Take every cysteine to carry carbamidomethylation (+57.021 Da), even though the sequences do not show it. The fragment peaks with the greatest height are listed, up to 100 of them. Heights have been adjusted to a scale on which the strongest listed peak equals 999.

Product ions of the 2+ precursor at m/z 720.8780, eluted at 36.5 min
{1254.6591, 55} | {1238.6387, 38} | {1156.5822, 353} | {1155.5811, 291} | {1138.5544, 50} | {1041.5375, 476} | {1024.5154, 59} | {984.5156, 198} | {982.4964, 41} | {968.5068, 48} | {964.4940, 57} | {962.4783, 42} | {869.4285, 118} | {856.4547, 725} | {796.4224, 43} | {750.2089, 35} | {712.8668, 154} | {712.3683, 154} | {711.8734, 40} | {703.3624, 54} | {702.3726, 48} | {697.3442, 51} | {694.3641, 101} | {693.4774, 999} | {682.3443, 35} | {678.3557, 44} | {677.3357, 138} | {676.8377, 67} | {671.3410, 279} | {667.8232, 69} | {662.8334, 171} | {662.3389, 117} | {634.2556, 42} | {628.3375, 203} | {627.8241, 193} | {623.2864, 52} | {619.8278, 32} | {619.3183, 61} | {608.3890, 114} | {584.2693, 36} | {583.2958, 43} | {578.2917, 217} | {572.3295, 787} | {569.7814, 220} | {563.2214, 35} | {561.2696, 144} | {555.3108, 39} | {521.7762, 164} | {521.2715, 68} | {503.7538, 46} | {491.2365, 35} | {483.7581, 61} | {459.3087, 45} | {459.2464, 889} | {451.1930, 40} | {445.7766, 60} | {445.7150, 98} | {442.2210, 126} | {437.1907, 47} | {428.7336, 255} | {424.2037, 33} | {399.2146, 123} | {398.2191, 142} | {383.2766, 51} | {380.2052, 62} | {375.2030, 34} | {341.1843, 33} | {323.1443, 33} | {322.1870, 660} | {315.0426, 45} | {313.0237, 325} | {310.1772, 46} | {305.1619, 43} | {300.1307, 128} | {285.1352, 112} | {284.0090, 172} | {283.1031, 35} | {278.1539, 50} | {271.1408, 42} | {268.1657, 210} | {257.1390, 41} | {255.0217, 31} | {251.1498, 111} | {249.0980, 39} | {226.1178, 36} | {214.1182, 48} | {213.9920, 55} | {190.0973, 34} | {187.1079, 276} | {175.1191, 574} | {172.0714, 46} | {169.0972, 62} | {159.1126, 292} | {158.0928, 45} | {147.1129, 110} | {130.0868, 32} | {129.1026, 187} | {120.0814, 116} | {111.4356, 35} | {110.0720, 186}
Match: VSVNGQHFLHFR
Estimated confidence: high
Mods: none; Mass error: -0.5 ppm; Matched intensity: 67%; Species: Homo sapiens; Precursor neutral mass: 1439.741 Da
What each peak is: 110.0720 (immonium H); 120.0814 (immonium F); 158.0928 (y(1)-NH3); 159.1126 (a(2)); 169.0972 (b(2)-H2O); 172.0714 (NG internal); 175.1191 (y(1)); 187.1079 (b(2)); 214.1182 (VN internal); 251.1498 (LH internal); 257.1390 (HF-CO internal); 268.1657 (b(3)-H2O); 271.1408 (VNG internal); 285.1352 (HF internal); 300.1307 (NGQ internal); 305.1619 (y(2)-NH3); 322.1870 (y(2)); 323.1443 (GQH internal); 398.2191 (HFL internal); 428.7336 (y(6) 2+); 437.1907 (NGQH internal); 442.2210 (y(3)-NH3); 459.2464 (y(3)); 521.2715 (y(8) 2+); 555.3108 (y(4)-NH3); 569.7814 (y(9)-NH3 2+); 572.3295 (y(4)); 578.2917 (y(9) 2+); 619.3183 (y(10)-NH3 2+); 627.8241 (y(10) 2+); 662.3389 (y(11)-H2O 2+); 662.8334 (y(11)-NH3 2+); 671.3410 (y(11) 2+); 702.3726 (y(5)-NH3); 711.8734 (precursor-H2O 2+); 712.3683 (precursor-NH3 2+); 712.8668 (precursor-NH3 2+ isotope); 856.4547 (y(6)); 869.4285 (b(8)); 964.4940 (b(9)-H2O); 984.5156 (y(7)); 1024.5154 (y(8)-NH3); 1041.5375 (y(8)); 1138.5544 (y(9)-NH3); 1155.5811 (y(9)); 1156.5822 (y(9) isotope); 1254.6591 (y(10))

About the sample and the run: The sample was sourced from Homo sapiens. The protease here was trypsin. How were the ions fragmented? By HCD.